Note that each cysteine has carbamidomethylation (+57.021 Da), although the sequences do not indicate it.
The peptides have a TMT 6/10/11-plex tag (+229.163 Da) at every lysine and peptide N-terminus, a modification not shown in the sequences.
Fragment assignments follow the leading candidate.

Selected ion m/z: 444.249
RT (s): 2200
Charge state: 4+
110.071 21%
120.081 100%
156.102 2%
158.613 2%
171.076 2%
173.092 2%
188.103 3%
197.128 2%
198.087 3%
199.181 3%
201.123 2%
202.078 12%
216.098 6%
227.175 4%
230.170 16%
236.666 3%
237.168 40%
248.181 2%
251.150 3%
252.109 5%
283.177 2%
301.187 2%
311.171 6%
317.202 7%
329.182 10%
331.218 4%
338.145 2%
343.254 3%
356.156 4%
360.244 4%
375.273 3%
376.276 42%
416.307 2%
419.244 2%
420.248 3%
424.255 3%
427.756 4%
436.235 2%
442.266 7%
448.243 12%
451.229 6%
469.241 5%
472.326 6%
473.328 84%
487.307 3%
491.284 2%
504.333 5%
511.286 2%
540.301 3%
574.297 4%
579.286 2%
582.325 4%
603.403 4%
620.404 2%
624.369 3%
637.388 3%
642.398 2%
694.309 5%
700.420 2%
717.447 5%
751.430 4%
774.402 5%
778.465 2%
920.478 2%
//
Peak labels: 376.276 y(1)+ +K | 504.333 y(2)+ +Q | 603.403 y(3)+ +V | 717.447 y(4)+ +N | 427.756 y(5)++ +H | 317.202 b(1)+ +S | 448.243 b(2)+ +M | 579.286 b(3)+ +M | 694.309 b(4)+ +D | 920.478 b(6)+ +LL | 487.307 y(2)-NH3+ | 700.420 y(4)-NH3+ | 419.244 y(5)-NH3++ | 420.248 a(2)+ | 110.071 H immonium | 230.170 intact tag
Top hit: SMMDLLHNVQK - 99%
Mods: only the fixed ones; Calculated monoisotopic mass: 1772.9683 Da; Bond coverage: 9 of 10; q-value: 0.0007; Precursor neutral mass: 1772.967 Da; Peptide ends: one end was not made by the enzyme; Stretches of unproven order: none

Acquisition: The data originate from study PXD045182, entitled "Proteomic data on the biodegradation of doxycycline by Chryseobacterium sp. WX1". The sample originates from Chryseobacterium sp. P567. The sample: strain: WX1; material: cells; time: 24 h; medium: doxycycline degradation medium. For digestion, trypsin was used. Acquired on Orbitrap Exploris 480 with HCD.